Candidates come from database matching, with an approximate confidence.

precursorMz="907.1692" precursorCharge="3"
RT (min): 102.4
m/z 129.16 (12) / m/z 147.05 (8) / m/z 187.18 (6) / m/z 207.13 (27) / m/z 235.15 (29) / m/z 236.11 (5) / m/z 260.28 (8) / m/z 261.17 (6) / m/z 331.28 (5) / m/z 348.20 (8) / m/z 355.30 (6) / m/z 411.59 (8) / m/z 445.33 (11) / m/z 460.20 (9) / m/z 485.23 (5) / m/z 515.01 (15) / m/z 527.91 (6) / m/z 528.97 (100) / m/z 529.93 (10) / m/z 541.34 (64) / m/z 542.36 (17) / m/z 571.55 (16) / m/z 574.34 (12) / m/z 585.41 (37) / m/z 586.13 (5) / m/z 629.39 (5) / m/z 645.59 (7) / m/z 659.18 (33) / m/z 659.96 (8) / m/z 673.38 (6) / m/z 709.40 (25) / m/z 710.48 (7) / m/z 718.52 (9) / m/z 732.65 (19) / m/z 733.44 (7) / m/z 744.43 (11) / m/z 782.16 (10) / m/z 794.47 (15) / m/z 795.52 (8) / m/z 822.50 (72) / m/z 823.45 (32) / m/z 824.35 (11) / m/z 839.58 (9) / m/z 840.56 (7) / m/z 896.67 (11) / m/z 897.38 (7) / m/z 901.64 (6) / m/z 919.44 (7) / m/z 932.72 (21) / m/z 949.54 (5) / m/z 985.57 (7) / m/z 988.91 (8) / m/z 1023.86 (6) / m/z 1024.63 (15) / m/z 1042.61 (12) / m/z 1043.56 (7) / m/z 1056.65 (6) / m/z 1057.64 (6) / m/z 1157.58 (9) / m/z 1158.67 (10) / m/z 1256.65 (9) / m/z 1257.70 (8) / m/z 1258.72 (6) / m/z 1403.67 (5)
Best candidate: RVLGDPALPHLFFVDGGALAVENALK
Confidence: 99%
Modified residues: none; Calculated mass: 2718.4857 Da; Precursor mass error: +0.0 ppm; Explained intensity: 68%; Backbone bonds with an ion: 19 of 25; Organism: Mycolicibacterium smegmatis; Precursor neutral mass: 2718.486 Da; Residues whose order the peaks leave open: R1-D5, P6-A7, A18-L19
Peak assignments:
a1 or y1-H2O	129.16
y1	147.05
y2	260.28
y3	331.28
b7²⁺	355.30
y4	445.33
b9²⁺	460.20
b10²⁺	528.97
b5	541.34
b5 M+1	542.36
y5	574.34
b11²⁺	585.41
b12²⁺	659.18
y6	673.38
b7	709.40
b7 M+1	710.48
b13²⁺	732.65
y7	744.43
b14²⁺	782.16
a8	794.47
b8	822.50
b8 M+1	823.45
b15²⁺	839.58
b17²⁺	896.67
b9	919.44
y18²⁺	949.54
y10	985.57
y11	1042.61
y11 M+1	1043.56
b10	1056.65
y12	1157.58
y13	1256.65
y13 M+1	1257.70
y14	1403.67

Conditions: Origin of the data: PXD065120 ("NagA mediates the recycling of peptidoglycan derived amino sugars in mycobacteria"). The sample analysed here came from Mycolicibacterium smegmatis. Recorded for this sample: material: whole cells; medium: Middlebrook 7H9; time: mid-exponential phase (OD600 0.8); genotype: wild type. Digestion: trypsin. The peptides were measured on Orbitrap Fusion. MS2 resolution: low (0.5 m/z tolerance).